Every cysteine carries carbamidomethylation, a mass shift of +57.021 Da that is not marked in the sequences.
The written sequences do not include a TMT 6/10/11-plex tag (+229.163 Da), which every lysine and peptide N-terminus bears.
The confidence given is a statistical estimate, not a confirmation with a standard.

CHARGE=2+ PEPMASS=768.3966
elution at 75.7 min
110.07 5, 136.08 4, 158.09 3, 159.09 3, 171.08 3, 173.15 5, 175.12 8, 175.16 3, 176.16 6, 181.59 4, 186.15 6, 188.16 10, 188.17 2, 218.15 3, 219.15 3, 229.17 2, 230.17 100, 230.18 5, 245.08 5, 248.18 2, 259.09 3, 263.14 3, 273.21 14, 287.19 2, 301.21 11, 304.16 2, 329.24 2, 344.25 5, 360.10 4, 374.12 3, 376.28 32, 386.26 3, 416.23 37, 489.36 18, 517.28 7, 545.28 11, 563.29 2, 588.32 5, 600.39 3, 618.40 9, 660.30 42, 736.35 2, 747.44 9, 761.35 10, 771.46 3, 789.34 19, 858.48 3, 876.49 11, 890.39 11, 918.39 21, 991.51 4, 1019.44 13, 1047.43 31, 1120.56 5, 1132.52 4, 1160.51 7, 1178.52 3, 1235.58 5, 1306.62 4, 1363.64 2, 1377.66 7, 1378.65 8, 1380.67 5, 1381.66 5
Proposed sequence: ADEDEEELK - near certain
PTMs: only the fixed ones; Formula: C59[13C]8H108N12[15N]2O26; Monoisotopic mass: 1534.7768 Da; Mass error: +1.2 ppm; Explained intensity: 76%; Cleavages seen: 8 of 8; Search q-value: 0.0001; Protein match: Charged multivesicular body protein 4A (CHMP4A, A0A8D0NNW3); Residues whose order the peaks leave open: none
Peak labels: whole tag (230.17), internal-DE (245.08), internal-EE (259.09), a1 (273.21), b1 (301.21), internal-DED (360.10), internal-EDE (374.12), y1 (376.28), b2 (416.23), y2 (489.36), a3 (517.28), b3 (545.28), y3-H2O (600.39), y3 (618.40), b4 (660.30), y4 (747.44), a5 (761.35), b5 (789.34), y5-H2O (858.48), y5 (876.49), a6 (890.39), b6 (918.39), y6 (991.51), a7 (1019.44), b7 (1047.43), y7 (1120.56), a8 (1132.52), b8 (1160.51), y8 (1235.58)

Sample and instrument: Species: Sus scrofa domesticus. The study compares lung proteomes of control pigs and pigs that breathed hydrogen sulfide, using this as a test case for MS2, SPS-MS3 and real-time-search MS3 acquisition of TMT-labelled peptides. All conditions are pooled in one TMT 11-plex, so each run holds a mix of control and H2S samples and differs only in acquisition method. Sample conditions: material: lung tissue; tmt mix: control and hydrogen sulfide inhalation lung samples; fraction: fraction 4. Protease for the digest: trypsin. MS/MS on Orbitrap Fusion Lumos, fragmentation by HCD.